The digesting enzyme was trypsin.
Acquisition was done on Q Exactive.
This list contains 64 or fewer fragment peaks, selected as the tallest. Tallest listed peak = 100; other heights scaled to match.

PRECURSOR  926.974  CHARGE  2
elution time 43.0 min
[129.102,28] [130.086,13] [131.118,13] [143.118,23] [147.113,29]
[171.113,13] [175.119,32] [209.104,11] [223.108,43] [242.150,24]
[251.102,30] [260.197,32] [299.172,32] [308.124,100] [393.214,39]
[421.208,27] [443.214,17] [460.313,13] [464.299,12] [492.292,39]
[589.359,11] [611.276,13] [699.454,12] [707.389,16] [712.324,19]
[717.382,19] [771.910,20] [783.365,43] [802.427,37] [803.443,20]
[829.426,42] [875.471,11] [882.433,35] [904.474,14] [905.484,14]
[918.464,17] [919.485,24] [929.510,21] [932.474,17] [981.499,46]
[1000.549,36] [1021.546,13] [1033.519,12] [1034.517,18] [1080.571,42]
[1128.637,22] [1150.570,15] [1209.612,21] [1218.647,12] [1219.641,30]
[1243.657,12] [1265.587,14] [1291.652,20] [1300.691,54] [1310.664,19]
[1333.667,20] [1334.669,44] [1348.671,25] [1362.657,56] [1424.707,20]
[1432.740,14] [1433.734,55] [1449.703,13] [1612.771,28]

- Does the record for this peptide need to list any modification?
  None to report.

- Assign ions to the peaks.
  y1: 147.113
y2: 260.197
y4: 460.313
y5: 589.359
y7: 904.474
y8: 1033.519
y10: 1218.647
y11: 1333.667
y12: 1432.740
b2: 251.102
b3: 308.124
b4: 421.208
y1-H2O: 129.102
y1-NH3: 130.086
a2: 223.108
a4: 393.214
precursor-NH3^2: 918.464
y7 13C: 905.484

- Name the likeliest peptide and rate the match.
  SYGIVDGKEWEESIIK (0.99)
Likely interfering peptide: IQGMNTEVVVATGYTDR [z=2] - y1 175.119, b2 242.150, b3 299.172, y5 611.276, y6 712.324, y7 783.365, y8 882.433, y9 981.499, y10 1080.571, y11 1209.612, y12 1310.664, y13 1424.707, y15 1612.771